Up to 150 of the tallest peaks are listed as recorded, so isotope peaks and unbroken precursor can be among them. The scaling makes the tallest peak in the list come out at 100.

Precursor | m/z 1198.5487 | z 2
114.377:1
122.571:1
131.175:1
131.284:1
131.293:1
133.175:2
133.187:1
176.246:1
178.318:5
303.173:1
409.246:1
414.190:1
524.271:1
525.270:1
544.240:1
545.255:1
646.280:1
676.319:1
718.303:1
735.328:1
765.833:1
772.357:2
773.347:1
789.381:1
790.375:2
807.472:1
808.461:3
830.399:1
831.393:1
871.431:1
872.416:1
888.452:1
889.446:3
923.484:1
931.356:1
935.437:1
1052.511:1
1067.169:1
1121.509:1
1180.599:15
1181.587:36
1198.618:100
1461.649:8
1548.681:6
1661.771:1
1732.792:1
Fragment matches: 303.173 [y3 +GAR] | 676.319 [y7] | 1121.509 [y11] | 1461.649 [y14 +PGW] | 1548.681 [y15 +S] | 1661.771 [y16 +I] | 831.393 [y16++] | 1732.792 [y17 +A] | 414.190 [b4] | 735.328 [b7 +SYA] | 935.437 [b9 +IS] | 773.347 [y8-H2O] | 765.833 [y15-H2O++] | 646.280 [b6-H2O] | 718.303 [b7-NH3] | 830.399 [b8-H2O]
Best match: DNIASYAISPGWTQTDMGNAGAR (fairly confident)
Molecular formula: C101H154N30O36S | Theoretical neutral mass: 2395.0863 Da | Precursor error: -1.4 ppm | Intensity explained: 13% | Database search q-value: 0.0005

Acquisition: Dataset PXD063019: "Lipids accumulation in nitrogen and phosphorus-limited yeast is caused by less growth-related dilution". Species listed for the study: Yarrowia lipolytica and Rhodotorula toruloides. Sample details: strain: IFO0880; material: cells; method: label-free data-dependent acquisition, Orbitrap Fusion Lumos. Peptides were produced with trypsin as the protease. Acquired with HCD fragmentation.